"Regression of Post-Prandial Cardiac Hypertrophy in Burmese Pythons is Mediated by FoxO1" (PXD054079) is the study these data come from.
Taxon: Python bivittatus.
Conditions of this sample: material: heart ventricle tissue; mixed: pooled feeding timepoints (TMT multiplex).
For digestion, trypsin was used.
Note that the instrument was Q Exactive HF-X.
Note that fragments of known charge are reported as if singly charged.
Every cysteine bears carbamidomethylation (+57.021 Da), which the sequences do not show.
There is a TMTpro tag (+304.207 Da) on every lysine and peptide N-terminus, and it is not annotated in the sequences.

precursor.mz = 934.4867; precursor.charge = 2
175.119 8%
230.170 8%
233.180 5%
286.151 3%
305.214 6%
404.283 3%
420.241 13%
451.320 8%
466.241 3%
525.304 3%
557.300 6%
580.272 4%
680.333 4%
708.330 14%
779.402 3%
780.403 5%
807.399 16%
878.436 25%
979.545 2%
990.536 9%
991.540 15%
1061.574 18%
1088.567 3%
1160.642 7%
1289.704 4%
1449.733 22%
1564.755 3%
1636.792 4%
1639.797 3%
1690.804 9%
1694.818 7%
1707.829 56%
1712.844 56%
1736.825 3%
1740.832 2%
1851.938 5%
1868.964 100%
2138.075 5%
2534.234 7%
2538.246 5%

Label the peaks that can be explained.
175.119 (y1); 466.241 (y3); 780.403 (y6); 990.536 (y8); 1061.574 (y9); 1160.642 (y10); 420.241 (b1); 580.272 (b2); 708.330 (b3); 807.399 (b4); 878.436 (b5); 1088.567 (b7); 286.151 (y2-NH3); 680.333 (a3); 779.402 (a4); 525.304 (PLTNV internal); 305.214 (intact tag)

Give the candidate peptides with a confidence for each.
DCQVAPLTNVYQR
How sure: confident, 99%

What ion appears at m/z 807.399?
The signal at m/z 807.399 is annotated b4: the first 4 residues (DCQV), charge 1+.